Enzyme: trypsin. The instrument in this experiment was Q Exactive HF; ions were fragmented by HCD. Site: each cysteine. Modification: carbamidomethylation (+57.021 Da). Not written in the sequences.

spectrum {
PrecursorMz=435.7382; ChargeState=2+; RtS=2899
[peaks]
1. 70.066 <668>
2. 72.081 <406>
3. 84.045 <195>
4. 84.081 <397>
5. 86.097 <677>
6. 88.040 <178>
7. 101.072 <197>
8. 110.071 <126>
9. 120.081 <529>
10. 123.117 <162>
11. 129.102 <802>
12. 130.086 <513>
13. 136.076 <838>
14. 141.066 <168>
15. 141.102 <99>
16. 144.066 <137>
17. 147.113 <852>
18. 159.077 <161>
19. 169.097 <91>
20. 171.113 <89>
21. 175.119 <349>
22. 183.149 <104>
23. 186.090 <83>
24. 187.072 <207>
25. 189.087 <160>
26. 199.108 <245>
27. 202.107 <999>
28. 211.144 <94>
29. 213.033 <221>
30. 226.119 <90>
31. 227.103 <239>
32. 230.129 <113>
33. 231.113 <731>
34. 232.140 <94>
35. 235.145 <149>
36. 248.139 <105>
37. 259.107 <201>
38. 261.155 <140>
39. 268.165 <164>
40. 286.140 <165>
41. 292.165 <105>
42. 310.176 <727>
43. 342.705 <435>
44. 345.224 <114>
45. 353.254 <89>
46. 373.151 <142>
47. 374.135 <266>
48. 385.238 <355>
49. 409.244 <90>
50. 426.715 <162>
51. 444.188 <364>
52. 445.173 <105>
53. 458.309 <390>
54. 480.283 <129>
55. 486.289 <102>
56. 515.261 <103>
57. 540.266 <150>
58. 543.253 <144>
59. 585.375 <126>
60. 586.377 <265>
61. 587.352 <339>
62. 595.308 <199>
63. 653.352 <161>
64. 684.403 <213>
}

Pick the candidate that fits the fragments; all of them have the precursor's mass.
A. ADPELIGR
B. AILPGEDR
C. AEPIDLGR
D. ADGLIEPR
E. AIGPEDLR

The answer is ADPELIGR, option A. Matched b and y fragment ions: 8 for A, 1 for B, 3 for C, 4 for D and 1 for E.

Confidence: 0.99
Fragment assignments: Imm-P at 70.066; Imm-E-H2O at 84.045; Imm-L/I at 86.097; Imm-D at 88.040; a2 at 159.077; y1 at 175.119; b2 at 187.072; y2 at 232.140; y6²⁺ at 342.705; y3 at 345.224; y4 at 458.309; y5 at 587.352; y6 at 684.403